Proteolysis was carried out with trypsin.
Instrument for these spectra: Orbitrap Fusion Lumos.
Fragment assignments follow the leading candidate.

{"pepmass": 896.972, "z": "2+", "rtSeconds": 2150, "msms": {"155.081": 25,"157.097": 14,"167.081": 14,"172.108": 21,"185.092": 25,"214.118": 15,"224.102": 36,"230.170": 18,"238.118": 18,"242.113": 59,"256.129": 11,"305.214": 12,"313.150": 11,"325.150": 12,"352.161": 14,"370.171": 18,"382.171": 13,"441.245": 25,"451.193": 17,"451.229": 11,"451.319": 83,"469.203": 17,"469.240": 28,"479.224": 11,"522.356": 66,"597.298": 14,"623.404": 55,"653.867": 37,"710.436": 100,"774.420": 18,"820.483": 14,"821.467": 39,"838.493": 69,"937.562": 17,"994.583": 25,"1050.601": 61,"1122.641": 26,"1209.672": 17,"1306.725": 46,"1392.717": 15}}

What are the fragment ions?
- y(4), 710.436
- y(1), 451.319
- y(5), 838.493
- y(2), 522.356
- internal GSP, 242.113
- y(3), 623.404
- y(11), 1306.725
- y(5)-NH3, 821.467
- y(11)++, 653.867
- internal GSP-H2O, 224.102
- internal PSAGGV, 469.240
- y(9), 1122.641
- internal PG, 155.081
- y(7), 994.583
- internal SP, 185.092
- internal PSA-H2O, 238.118
- internal PSAGG, 370.171
- y(14)++, 774.420
- b(6)-H2O, 469.203
- y(6), 937.562
- y(10), 1209.672
- internal GGV, 214.118
- internal GV, 157.097
- internal SP-H2O, 167.081
- y(5)-H2O, 820.483
- b(5)-H2O, 382.171
- cleaved tag, 305.214
- b(4)-H2O, 325.150
- internal PSA, 256.129
- internal PSAG, 313.150

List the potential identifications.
{"TGSPGSPSAGGVQSTAK[TMTpro]": 0.99}

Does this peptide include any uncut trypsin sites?
Zero.

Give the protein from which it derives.
Cytoplasmic dynein 1 light intermediate chain 2 (Dync1li2, Q6PDL0), residues 441 to 457.